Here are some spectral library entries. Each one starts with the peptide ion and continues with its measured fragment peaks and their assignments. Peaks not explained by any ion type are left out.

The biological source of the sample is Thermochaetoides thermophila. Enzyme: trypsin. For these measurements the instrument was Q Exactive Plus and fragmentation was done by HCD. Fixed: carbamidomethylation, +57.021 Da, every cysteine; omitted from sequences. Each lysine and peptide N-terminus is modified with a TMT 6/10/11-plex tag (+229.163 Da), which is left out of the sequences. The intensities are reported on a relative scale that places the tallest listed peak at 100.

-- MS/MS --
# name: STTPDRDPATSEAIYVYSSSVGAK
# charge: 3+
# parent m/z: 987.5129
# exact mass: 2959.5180
m/e,relative abundance,ion
136.075,19,imm Y
230.169,33,whole tag
376.274,36,y1
447.311,22,y2
501.755,25,b7²⁺
504.333,90,y3
603.400,29,y4
690.432,35,y5
731.374,19,b5
744.361,49,b12²⁺
777.465,43,y6
779.879,98,b13²⁺
836.420,96,b14²⁺
864.497,67,y7
917.953,100,b15²⁺
967.486,63,b16²⁺
981.836,18,p-NH3³⁺
1002.509,13,b7
1027.560,87,y8
1049.013,17,b17²⁺
1049.519,32,b17²⁺ M+1
1115.578,9,y19²⁺
1116.084,17,y19²⁺ M+1
1126.627,32,y9
1170.559,12,b20-H2O²⁺
1220.588,12,b21-NH3²⁺
1289.689,21,y10
Assignment confidence: 0.99